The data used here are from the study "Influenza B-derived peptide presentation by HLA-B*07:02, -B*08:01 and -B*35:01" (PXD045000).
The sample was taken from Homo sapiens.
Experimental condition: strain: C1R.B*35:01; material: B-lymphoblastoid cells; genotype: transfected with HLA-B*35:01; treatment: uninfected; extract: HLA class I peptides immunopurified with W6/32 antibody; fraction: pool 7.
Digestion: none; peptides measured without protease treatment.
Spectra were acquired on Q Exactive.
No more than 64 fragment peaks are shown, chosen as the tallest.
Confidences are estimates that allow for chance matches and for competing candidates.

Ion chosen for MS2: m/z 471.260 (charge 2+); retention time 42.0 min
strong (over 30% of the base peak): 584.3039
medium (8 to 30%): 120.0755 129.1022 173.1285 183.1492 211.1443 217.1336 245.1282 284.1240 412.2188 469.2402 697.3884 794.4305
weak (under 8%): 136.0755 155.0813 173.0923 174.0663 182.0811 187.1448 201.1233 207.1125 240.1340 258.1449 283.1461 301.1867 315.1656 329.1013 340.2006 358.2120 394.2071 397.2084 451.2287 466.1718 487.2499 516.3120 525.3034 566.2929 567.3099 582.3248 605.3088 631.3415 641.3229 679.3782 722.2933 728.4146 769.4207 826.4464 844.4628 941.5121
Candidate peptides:
  FPLPGEKGP	99%
Chemical formula: C45H68N10O12 | Cleavages seen: 7 of 8 | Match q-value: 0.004 | From protein: Mini-chromosome maintenance complex-binding protein (MCMBP, Q9BTE3) | Protein positions: 229-237 | Protein's organism: Homo sapiens | Observed mass: 940.505 Da | Order taken from the database: G5-E6
Fragment ions: [(155.0813, "y2-H2O"), (173.0923, "y2"), (183.1492, "int. PL-CO"), (211.1443, "int. PL"), (217.1336, "a2"), (240.1340, "int. EK-H2O"), (245.1282, "b2"), (258.1449, "int. EK"), (284.1240, "int. PGE"), (301.1867, "y3"), (315.1656, "int. GEK"), (340.2006, "b3-H2O"), (358.2120, "b3"), (397.2084, "int. LPGE"), (412.2188, "y4-H2O"), (469.2402, "y5-H2O"), (487.2499, "y5"), (566.2929, "y6-H2O"), (584.3039, "y6"), (641.3229, "b6"), (679.3782, "y7-H2O"), (697.3884, "y7"), (769.4207, "b7"), (794.4305, "y8"), (826.4464, "b8"), (941.5121, "precursor")]